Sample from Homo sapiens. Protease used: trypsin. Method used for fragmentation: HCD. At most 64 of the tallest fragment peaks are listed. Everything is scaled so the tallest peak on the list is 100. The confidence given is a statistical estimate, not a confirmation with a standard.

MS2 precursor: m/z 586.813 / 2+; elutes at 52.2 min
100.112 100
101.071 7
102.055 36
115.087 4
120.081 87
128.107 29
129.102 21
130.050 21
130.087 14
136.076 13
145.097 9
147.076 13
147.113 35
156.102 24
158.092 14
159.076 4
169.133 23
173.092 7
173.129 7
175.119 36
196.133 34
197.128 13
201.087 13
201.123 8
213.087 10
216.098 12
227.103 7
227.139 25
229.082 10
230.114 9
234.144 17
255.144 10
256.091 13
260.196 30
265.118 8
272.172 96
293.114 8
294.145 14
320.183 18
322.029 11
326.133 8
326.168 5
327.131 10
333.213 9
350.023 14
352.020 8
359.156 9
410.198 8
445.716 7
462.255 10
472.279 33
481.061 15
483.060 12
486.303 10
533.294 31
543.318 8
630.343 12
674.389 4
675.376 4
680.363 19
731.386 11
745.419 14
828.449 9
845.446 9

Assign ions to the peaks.
mz,ion
147.113,y1
260.196,y2
472.279,y4
543.318,y5
630.343,y6
731.386,y7
845.446,y8
156.102,b1
227.139,b2
129.102,y1-18
130.087,y1-17
128.107,a1

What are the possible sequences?
(ac)-LATNTSAPDLK
Probability correct: 99%

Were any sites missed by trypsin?
No missed sites.